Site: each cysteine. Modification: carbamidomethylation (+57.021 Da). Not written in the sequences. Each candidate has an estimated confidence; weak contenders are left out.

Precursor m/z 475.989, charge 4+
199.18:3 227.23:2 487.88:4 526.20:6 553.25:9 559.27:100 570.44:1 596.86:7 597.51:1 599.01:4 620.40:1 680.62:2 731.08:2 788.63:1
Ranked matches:
#1 IIVDTYGGHGAHGGGAFSGK (90%)
Calculated mass: 1899.9228 Da
Backbone bonds with an ion: 5 of 19
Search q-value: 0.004
Taxon: Bdellovibrio bacteriovorus
Order taken from the database: T5-Y6, G7-K20
Matched peaks: y14++ (599.01) | y16++ (731.08) | y16+++ (487.88) | y17+++ (526.20) | y18+++ (559.27) | y19+++ (596.86) | b2 (227.23) | y18-H2O+++ (553.25) | a2 (199.18)

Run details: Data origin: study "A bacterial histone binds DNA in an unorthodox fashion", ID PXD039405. Sample conditions: organism: Bdellovibrio bacteriovorus; material: cells; extract: sucrose gradient top fraction (soluble cytosolic proteins); method: LTQ Orbitrap Velos, CID, 120 min stepped gradient. The protease here was trypsin. Spectra were acquired by CID fragmentation. Fragment m/z values are accurate only to about 0.5.